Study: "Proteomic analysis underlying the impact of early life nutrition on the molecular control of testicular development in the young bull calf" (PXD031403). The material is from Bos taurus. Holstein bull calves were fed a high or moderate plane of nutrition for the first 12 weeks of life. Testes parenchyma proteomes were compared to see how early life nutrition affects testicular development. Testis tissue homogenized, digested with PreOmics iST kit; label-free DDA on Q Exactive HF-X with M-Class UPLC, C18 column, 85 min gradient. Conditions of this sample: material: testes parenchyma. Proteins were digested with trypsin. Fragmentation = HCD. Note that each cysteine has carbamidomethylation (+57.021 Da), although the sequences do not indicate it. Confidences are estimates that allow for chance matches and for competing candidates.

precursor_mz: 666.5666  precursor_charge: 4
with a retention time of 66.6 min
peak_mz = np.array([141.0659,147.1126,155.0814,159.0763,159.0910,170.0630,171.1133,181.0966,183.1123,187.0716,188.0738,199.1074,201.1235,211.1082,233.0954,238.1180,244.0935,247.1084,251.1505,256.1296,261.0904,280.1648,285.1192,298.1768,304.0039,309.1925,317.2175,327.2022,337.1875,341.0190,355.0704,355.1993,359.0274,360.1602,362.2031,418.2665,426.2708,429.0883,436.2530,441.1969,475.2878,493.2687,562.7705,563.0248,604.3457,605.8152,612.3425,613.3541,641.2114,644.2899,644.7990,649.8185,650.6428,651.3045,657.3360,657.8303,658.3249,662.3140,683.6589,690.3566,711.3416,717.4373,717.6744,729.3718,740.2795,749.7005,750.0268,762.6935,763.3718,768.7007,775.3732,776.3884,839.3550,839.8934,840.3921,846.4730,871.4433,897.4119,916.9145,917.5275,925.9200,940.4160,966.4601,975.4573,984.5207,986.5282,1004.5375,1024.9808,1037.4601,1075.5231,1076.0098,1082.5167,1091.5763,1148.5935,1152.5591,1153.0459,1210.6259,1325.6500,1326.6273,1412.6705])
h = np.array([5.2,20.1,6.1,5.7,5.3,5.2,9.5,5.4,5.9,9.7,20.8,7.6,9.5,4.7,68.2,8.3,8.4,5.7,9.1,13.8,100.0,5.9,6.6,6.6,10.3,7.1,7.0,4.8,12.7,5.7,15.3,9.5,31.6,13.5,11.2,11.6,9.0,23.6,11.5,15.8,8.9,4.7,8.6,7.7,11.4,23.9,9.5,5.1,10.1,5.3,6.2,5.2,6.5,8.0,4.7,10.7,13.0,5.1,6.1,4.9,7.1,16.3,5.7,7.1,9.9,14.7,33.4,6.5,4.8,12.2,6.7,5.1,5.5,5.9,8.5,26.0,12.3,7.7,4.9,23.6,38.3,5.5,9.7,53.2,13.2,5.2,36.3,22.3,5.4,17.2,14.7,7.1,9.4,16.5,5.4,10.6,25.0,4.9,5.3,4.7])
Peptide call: MEVGPTVVGDEHSDPELMQHLGASK (99%)
Elemental formula: C112H179N31O40S2
Calculated mass: 2662.2367 Da
Cleavages seen: 19 of 24
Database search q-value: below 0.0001
Species: Bos taurus
Observed mass: 2662.237 Da
Order taken from the database: M1-E2, P15-E16, M18-Q19, G22-S24
Identified fragments: 141.0659 = internal AS-H2O; 147.1126 = y1; 155.0814 = internal GP; 159.0763 = internal AS; 171.1133 = internal LG; 181.0966 = internal PT-H2O; 183.1123 = internal TV-H2O; 199.1074 = internal PT; 201.1235 = internal TV; 233.0954 = a2; 238.1180 = internal GPT-H2O; 251.1505 = internal HL; 256.1296 = internal GPT; 261.0904 = b2; 280.1648 = internal PTV-H2O; 298.1768 = internal PTV; 355.1993 = internal VGPT; 360.1602 = b3; 362.2031 = y4; 475.2878 = y5; 605.8152 = y11²⁺; 612.3425 = y6; 650.6428 = y18³⁺; 662.3140 = prec-NH3⁴⁺; 683.6589 = y19³⁺; 749.7005 = y21³⁺; 768.7007 = y22³⁺; 775.3732 = y14²⁺; 839.8934 = y15²⁺; 840.3921 = y15²⁺ isotope; 871.4433 = y8; 897.4119 = y16²⁺; 916.9145 = y17-H2O²⁺; 925.9200 = y17²⁺; 966.4601 = y18-H2O²⁺; 975.4573 = y18²⁺; 984.5207 = y9; 1024.9808 = y19²⁺; 1075.5231 = y20²⁺; 1152.5591 = y22²⁺; 1210.6259 = y11; 1325.6500 = y12; 1412.6705 = y13